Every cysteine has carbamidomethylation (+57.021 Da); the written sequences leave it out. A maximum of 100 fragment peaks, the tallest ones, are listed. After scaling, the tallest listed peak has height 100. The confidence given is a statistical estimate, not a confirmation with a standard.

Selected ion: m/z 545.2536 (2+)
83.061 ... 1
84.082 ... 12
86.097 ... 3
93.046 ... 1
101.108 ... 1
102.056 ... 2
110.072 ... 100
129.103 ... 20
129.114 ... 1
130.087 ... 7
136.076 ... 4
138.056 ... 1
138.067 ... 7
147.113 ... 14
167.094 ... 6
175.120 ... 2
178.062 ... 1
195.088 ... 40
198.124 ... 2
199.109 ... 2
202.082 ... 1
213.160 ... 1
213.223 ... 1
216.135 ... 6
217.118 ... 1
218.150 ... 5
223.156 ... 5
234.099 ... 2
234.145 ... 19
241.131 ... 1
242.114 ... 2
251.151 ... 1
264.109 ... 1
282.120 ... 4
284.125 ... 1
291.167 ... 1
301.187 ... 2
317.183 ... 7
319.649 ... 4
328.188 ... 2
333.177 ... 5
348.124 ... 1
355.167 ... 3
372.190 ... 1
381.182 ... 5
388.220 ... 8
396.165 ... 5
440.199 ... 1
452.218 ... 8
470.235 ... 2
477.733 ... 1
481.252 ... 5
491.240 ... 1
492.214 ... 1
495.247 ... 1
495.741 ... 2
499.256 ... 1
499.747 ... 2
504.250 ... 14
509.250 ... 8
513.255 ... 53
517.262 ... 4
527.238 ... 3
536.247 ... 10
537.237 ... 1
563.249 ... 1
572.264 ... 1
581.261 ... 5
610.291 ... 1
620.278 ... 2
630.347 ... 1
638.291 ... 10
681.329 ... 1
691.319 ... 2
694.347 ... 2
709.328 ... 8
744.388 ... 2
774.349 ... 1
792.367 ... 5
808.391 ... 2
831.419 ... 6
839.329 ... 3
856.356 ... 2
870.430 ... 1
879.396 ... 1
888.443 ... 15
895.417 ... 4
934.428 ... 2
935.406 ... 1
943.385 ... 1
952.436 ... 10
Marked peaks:
147.113 y1 +K
234.145 y2 +S
381.182 y3 +M[Oxidation]
452.218 y4 +A
581.261 y5 +E
694.347 y6 +I
808.391 y7 +N
895.417 y8 +S
952.436 y9 +G
195.088 b2 +HG
282.120 b3 +S
396.165 b4 +N
509.250 b5 +I
638.291 b6 +E
319.649 b6^2
709.328 b7 +A
355.167 b7^2
856.356 b8 +M[Oxidation]
943.385 b9 +S
129.103 y1-18
130.087 y1-17
216.135 y2-18
217.118 y2-17
317.183 y3-64
388.220 y4-64
517.262 y5-64
563.249 y5-18
630.347 y6-64
744.388 y7-64
831.419 y8-64
888.443 y9-64
934.428 y9-18
935.406 y9-17
264.109 b3-18
491.240 b5-18
492.214 b5-17
620.278 b6-18
691.319 b7-18
792.367 b8-64
839.329 b8-17
879.396 b9-64
167.094 a2
481.252 a5
681.329 a7
513.255 precursor-64^2
536.247 precursor-18^2
202.082 int(SN)
348.124 int(EAM[Oxidation])
372.190 int(GSNI)
84.082 Imm-K-17
86.097 Imm-L/I
101.108 Imm-K
102.056 Imm-E
110.072 Imm-H
Possible peptides:
#1 HGSNIEAM[Oxidation]SK [almost certain, 99%]
Modifications: oxidation on M8
Formula: C43H72N14O17S
Mass error: +0.5 ppm
Explained intensity: 84%
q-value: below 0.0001
Order taken from the database: none

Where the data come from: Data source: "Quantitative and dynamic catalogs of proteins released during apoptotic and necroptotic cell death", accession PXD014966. The biological source of the sample is Homo sapiens. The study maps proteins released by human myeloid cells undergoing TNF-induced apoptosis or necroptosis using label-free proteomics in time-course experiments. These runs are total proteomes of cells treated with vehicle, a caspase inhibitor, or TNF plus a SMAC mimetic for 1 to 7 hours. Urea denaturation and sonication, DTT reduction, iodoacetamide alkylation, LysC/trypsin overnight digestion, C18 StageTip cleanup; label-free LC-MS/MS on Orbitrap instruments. Sample conditions: time: 1 h; method: label-free. Proteins were cut into peptides with trypsin. The fragments were produced by HCD.